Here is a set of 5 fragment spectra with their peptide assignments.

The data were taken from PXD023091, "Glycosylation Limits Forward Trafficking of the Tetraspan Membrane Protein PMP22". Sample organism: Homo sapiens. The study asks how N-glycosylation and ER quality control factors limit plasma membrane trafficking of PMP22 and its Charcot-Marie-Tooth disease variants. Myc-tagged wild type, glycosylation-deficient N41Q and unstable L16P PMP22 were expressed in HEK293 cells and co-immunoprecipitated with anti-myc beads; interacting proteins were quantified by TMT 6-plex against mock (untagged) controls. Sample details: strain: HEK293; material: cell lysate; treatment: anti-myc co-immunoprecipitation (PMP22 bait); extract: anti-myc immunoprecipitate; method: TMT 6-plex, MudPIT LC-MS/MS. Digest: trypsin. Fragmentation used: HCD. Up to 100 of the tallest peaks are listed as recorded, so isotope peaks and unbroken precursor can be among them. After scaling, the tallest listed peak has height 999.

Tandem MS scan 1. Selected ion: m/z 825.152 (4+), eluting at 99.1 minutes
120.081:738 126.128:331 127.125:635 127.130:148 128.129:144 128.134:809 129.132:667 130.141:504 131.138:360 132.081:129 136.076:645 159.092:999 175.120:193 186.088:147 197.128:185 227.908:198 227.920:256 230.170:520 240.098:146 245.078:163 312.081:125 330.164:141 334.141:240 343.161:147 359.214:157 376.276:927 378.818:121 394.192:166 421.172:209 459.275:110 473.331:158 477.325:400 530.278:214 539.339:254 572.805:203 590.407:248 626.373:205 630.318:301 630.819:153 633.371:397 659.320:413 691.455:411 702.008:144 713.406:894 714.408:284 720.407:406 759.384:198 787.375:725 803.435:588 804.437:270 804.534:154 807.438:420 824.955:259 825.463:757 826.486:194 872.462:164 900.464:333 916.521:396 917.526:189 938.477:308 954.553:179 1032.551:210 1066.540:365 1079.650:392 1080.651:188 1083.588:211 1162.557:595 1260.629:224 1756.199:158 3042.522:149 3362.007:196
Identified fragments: 175.120 y1 +R, 633.371 y5, 720.407 y6 +S, 807.438 y7 +S, 938.477 y8 +M, 1066.540 y9 +Q, 530.278 b3 +[TMT6plex]-AND, 659.320 b4 +E, 787.375 b5 +Q, 900.464 b6 +I, 1162.557 b8 +FD, 759.384 a5, 343.161 internal NLD, 120.081 F immonium, 159.092 W immonium, 230.170 whole tag, 126.128 reporter ion, 127.125 reporter ion, 127.130 reporter ion, 128.129 reporter ion, 128.134 reporter ion, 129.132 reporter ion, 130.141 reporter ion, 131.138 reporter ion
Shortlist:
* [TMT6plex]-ANDEQIFDWVEANLDEIQMSSPTFLR | 0.90
Intensity explained: 46%

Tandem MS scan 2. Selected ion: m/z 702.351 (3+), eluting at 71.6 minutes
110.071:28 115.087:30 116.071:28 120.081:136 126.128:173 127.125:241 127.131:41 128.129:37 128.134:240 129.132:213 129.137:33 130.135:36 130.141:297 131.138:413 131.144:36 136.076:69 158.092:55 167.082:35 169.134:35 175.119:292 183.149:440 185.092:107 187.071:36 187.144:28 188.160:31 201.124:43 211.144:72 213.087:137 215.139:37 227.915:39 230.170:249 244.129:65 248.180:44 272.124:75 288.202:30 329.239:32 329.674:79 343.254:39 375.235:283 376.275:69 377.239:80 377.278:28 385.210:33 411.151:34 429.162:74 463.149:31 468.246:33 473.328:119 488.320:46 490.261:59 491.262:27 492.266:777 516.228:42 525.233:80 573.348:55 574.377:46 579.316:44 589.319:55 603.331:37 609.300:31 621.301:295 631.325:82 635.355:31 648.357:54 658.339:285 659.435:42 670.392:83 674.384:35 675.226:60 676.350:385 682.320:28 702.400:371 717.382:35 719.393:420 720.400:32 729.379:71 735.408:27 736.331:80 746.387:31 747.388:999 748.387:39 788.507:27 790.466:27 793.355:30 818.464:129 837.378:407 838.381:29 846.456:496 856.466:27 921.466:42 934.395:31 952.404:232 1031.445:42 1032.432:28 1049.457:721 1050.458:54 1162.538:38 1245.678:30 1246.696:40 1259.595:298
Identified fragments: 175.119 y1 +R, 288.202 y2 +L, 375.235 y3 +S, 490.261 y4 +D, 621.301 y5 +M, 736.331 y6 +D, 837.378 y7 +T, 952.404 y8 +D, 1049.457 y9 +P, 525.233 y9²⁺, 1162.538 y10 +L, 1259.595 y11 +P, 377.239 b1 +[TMT6plex]-F, 492.266 b2 +D, 589.319 b3 +P, 676.350 b4 +S, 747.388 b5 +A, 846.456 b6 +V, 158.092 y1-NH3, 934.395 y8-H2O, 1031.445 y9-H2O, 1032.432 y9-NH3, 516.228 y9-H2O²⁺, 658.339 b4-H2O, 729.379 b5-H2O, 648.357 a4, 719.393 a5, 818.464 a6, 167.082 internal PS-H2O, 183.149 internal PL-CO, 185.092 internal PS, 201.124 internal SL, 211.144 internal PL, 213.087 internal DP, 429.162 internal PDTD, 463.149 internal DTDM, 675.226 internal PDTDMD, 120.081 F immonium, 230.170 whole tag, 126.128 reporter ion, 127.125 reporter ion, 127.131 reporter ion, 128.129 reporter ion, 128.134 reporter ion, 129.132 reporter ion, 129.137 reporter ion, 130.135 reporter ion, 130.141 reporter ion, 131.138 reporter ion, 131.144 reporter ion, 491.262 y4 13C, 720.400 a5 13C, 748.387 b5 13C, 838.381 y7 13C, 1050.458 y9 13C
Shortlist:
* [TMT6plex]-FDPSAVPLPDTDMDSLR | 0.99
Intensity explained: 82%

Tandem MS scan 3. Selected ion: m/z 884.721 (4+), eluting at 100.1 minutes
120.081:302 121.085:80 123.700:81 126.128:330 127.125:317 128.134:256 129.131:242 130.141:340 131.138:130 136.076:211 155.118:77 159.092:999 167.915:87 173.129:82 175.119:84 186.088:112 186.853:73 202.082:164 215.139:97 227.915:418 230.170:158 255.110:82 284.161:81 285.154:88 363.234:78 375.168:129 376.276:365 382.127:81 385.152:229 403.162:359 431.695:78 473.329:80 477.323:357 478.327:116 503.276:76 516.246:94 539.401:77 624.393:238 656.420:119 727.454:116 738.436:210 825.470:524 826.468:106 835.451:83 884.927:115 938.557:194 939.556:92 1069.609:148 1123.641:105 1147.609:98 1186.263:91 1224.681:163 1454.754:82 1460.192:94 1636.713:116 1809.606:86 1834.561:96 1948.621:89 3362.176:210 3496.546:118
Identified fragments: 376.276 y1 +K[TMT6plex], 477.323 y2 +T, 624.393 y3 +F, 738.436 y4 +N, 825.470 y5 +S, 938.557 y6 +I, 1123.641 y8 +GQ, 1224.681 y9 +T, 403.162 b3 +[Acetyl]-SSW, 516.246 b4 +L, 385.152 b3-H2O, 375.168 a3, 186.088 internal GQ, 202.082 internal SN, 215.139 internal LT, 285.154 internal GQV, 120.081 F immonium, 159.092 W immonium, 230.170 whole tag, 126.128 reporter ion, 127.125 reporter ion, 128.134 reporter ion, 129.131 reporter ion, 130.141 reporter ion, 131.138 reporter ion, 121.085 F immonium 13C, 478.327 y2 13C, 826.468 y5 13C, 939.556 y6 13C
Shortlist:
* [Acetyl]-SSWLGGLGSGLGQSLGQVGGSLASLTGQISNFTK[TMT6plex] | 0.90
Intensity explained: 67%

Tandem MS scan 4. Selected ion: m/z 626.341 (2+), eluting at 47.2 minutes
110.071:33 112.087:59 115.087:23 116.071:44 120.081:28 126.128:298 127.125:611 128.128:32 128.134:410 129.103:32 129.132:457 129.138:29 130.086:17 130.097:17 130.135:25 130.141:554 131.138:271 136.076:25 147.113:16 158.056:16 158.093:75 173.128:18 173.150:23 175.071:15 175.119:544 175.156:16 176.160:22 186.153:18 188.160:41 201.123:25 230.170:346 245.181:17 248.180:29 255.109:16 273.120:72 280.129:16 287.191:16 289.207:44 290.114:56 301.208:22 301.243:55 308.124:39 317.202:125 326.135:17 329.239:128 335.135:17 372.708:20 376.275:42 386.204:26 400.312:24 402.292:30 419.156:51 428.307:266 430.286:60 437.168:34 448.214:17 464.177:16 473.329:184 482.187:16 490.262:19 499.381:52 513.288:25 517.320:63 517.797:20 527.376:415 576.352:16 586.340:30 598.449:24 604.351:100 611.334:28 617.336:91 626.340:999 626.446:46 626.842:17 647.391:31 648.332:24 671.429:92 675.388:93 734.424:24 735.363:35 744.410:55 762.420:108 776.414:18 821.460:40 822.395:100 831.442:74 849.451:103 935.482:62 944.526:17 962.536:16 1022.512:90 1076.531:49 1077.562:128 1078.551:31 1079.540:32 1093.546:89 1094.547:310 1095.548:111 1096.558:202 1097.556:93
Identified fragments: 175.119 y1 +R, 490.262 y4 +SLD, 648.332 y6 +AS, 735.363 y7 +S, 822.395 y8 +S, 935.482 y9 +L, 317.202 b1 +[TMT6plex]-S, 430.286 b2 +L, 517.320 b3 +S, 604.351 b4 +S, 675.388 b5 +A, 762.420 b6 +S, 849.451 b7 +S, 962.536 b8 +L, 1077.562 b9 +D, 158.093 y1-NH3, 273.120 y2-NH3, 386.204 y3-NH3, 586.340 b4-H2O, 744.410 b6-H2O, 831.442 b7-H2O, 944.526 b8-H2O, 289.207 a1, 402.292 a2, 576.352 a4, 647.391 a5, 734.424 a6, 821.460 a7, 617.336 precursor-H2O²⁺, 626.340 precursor²⁺, 112.087 R-NH3 immonium, 230.170 whole tag, 126.128 reporter ion, 127.125 reporter ion, 128.128 reporter ion, 128.134 reporter ion, 129.132 reporter ion, 129.138 reporter ion, 130.135 reporter ion, 130.141 reporter ion, 131.138 reporter ion, 626.842 precursor²⁺ 13C
Shortlist:
* [TMT6plex]-SLSSASSLDR | 0.99
Intensity explained: 66%

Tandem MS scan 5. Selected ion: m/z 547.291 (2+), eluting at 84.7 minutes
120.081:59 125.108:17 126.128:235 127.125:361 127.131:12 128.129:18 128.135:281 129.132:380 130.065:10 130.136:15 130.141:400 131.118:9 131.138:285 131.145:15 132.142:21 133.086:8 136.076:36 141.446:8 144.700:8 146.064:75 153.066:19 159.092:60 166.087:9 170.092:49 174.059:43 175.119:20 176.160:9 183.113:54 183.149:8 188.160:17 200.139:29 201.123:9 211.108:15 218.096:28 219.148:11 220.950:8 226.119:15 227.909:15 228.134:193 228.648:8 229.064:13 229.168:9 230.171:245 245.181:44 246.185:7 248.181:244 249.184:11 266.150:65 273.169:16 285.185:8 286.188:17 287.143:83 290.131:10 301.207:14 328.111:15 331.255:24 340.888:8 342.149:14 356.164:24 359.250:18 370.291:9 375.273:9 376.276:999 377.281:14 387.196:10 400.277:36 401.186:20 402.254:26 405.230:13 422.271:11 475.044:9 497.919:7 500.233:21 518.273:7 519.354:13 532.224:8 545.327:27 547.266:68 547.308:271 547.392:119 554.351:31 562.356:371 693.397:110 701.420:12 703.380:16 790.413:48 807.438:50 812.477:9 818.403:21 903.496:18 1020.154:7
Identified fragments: 376.276 y1 +K[TMT6plex], 562.356 y2 +W, 693.397 y3 +M, 174.059 b1 +[Acetyl]-M, 401.186 b4 +VGA, 532.224 b5 +M, 359.250 y1-NH3, 545.327 y2-NH3, 903.496 y6-NH3, 146.064 a1, 228.134 internal VGA, 159.092 W immonium, 230.171 whole tag, 126.128 reporter ion, 127.125 reporter ion, 127.131 reporter ion, 128.129 reporter ion, 128.135 reporter ion, 129.132 reporter ion, 130.136 reporter ion, 130.141 reporter ion, 131.138 reporter ion, 131.145 reporter ion, 132.142 reporter ion 13C, 377.281 y1 13C
Shortlist:
* [Acetyl]-MVGAMWK[TMT6plex] | 0.95
Intensity explained: 69%